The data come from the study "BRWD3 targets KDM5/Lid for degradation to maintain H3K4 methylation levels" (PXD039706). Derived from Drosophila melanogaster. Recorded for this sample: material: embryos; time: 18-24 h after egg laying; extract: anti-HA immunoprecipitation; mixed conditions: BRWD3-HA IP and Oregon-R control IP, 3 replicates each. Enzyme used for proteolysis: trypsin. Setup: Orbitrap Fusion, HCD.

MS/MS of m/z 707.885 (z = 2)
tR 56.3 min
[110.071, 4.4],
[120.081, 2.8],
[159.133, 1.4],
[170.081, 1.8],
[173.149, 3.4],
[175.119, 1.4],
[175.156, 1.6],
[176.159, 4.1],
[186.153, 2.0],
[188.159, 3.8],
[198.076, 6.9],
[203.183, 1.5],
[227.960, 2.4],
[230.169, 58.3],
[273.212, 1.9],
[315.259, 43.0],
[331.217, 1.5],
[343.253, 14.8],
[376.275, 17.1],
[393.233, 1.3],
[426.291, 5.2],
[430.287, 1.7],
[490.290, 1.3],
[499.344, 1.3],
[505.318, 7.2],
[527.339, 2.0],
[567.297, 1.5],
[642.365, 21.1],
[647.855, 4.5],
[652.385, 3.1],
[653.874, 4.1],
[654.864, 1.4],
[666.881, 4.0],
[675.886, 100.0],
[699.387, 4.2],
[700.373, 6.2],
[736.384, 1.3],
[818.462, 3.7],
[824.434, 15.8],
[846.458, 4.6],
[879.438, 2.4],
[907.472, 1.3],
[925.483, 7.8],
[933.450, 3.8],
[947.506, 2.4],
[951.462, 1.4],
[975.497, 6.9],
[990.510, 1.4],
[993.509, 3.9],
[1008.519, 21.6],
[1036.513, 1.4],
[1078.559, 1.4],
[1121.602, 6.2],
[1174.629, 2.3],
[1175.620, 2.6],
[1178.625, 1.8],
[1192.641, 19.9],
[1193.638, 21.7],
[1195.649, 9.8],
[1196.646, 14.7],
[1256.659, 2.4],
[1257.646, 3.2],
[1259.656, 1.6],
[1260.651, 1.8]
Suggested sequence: [TMT6plex]-IM[Oxidation]TDGFEK[TMT6plex] (0.99)
Mods: a TMT 6/10/11-plex tag on the N-terminus, oxidation on M2 and a TMT 6/10/11-plex tag on K8; Monoisotopic mass: 1413.7579 Da; Matched intensity: 66%; Bonds covered: 6 of 7; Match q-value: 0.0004; Source protein: Chaperonin containing TCP1 subunit 6 (CCT6, Q9VXQ5); Order not shown by the fragments: D4-G5
Marked peaks:
120.081: Imm-F
230.169: cleaved tag
315.259: a1
343.253: b1
376.275: y1
426.291: b2-64
490.290: b2
505.318: y2
527.339: b3-64
642.365: b4-64
652.385: y3
675.886: precursor-64^2+
699.387: b5-64
824.434: y5
846.458: b6-64
907.472: y6-18
925.483: y6
975.497: b7-64
1008.519: y7-64